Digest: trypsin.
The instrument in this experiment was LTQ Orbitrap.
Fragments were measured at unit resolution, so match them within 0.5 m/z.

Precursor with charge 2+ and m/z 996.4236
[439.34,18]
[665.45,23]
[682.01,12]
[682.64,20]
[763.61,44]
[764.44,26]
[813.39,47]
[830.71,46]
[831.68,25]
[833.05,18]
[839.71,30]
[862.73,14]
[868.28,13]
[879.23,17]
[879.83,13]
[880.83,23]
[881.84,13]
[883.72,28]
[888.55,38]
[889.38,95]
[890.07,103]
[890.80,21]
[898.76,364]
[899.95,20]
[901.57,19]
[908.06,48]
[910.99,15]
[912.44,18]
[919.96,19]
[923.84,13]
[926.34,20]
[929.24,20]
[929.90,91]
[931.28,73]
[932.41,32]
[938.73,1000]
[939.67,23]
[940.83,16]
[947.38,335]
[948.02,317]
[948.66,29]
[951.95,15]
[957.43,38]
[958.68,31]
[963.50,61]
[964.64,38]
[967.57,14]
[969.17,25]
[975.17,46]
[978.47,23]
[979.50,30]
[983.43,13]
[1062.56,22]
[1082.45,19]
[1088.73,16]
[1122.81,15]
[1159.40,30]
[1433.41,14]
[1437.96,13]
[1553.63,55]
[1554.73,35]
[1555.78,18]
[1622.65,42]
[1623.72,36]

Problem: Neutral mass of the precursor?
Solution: Evaluating 2 × (m/z − 1.00728) gives 1990.833 Da.

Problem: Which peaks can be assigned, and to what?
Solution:
y6-H3PO4: 665.45
y16²⁺: 888.55
y7: 929.90
precursor-H3PO4²⁺: 947.38
b10-H2O: 957.43
b10: 975.17
b11: 1062.56
y10: 1159.40
b15: 1553.63
b15 13C: 1554.73
b16-H3PO4: 1622.65
b16-H3PO4 13C: 1623.72

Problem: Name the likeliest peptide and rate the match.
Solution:
1. TDSEVTSLAASS[+79.9663]PARS[+79.9663]PR (95%)

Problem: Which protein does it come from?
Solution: Late embryogenesis abundant protein LEA-2 subgroup domain-containing protein (C24_LOCUS3711, A0A5S9WPI9), residues 5 to 22 (other genes whose proteins hold it: 2).